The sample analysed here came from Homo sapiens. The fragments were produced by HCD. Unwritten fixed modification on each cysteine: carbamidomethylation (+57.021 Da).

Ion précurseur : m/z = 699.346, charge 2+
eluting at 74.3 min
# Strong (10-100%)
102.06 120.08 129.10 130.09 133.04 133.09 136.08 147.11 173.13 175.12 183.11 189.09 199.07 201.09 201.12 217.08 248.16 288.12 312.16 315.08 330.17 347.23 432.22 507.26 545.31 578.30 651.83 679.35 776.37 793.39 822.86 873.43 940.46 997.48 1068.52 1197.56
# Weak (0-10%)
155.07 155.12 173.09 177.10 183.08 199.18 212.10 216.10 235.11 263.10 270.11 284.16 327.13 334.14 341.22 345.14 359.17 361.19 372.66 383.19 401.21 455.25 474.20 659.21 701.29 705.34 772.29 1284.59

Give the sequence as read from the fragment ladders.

Converting the precursor at m/z 699.346 (2+) to neutral mass gives 1396.677 Da.

y series, read from the C-terminus, starting from water plus a proton (19.018):
y1 147.11: +128.09 = K
y2 248.16: +101.05 = T
y3 347.23: +99.07 = V
y4 507.26: +160.03 = C(+57.02)
y5 578.30: +71.04 = A
y6 679.35: +101.05 = T
y7 793.39: +114.04 = N
y8 940.46: +147.07 = F
y9 997.48: +57.02 = G
y10 1068.52: +71.04 = A
y11 1197.56: +129.04 = E
y12 1284.59: +87.03 = S
Gap from the last y ion to MH+: 113.09 = L/I

b ladder, starting at 1.007 for a proton, read from the N-terminus:
b2 201.12: +200.11 = maybe L/I + S, or T + V; order not shown
b3 330.17: +129.05 = E
b4 401.21: +71.04 = A

Sequence matched: LSEAGFNTACVTK (theoretical mass 1396.666 Da). Telling L from I takes more than these masses.

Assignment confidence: 0.99
Identified fragments:
| m/z | ion |
|---|---|
| 147.11 | y1 |
| 248.16 | y2 |
| 347.23 | y3 |
| 507.26 | y4 |
| 578.30 | y5 |
| 679.35 | y6 |
| 793.39 | y7 |
| 940.46 | y8 |
| 997.48 | y9 |
| 1068.52 | y10 |
| 1197.56 | y11 |
| 1284.59 | y12 |
| 201.12 | b2 |
| 330.17 | b3 |
| 401.21 | b4 |
| 129.10 | y1-H2O |
| 130.09 | y1-NH3 |
| 776.37 | y7-NH3 |
| 183.11 | b2-H2O |
| 312.16 | b3-H2O |
| 383.19 | b4-H2O |
| 173.13 | a2 |
| 173.09 | int(TA) |
| 183.08 | int(EA-H2O) |
| 189.09 | int(SE-CO) |
| 199.07 | int(SE-H2O) |
| 201.09 | int(EA) |
| 216.10 | int(NT) |
| 217.08 | int(SE) |
| 270.11 | int(SEA-H2O) |
| 288.12 | int(SEA) |
| 102.06 | immonium E |
| 120.08 | immonium F |
| 133.04 | immonium C(cam) |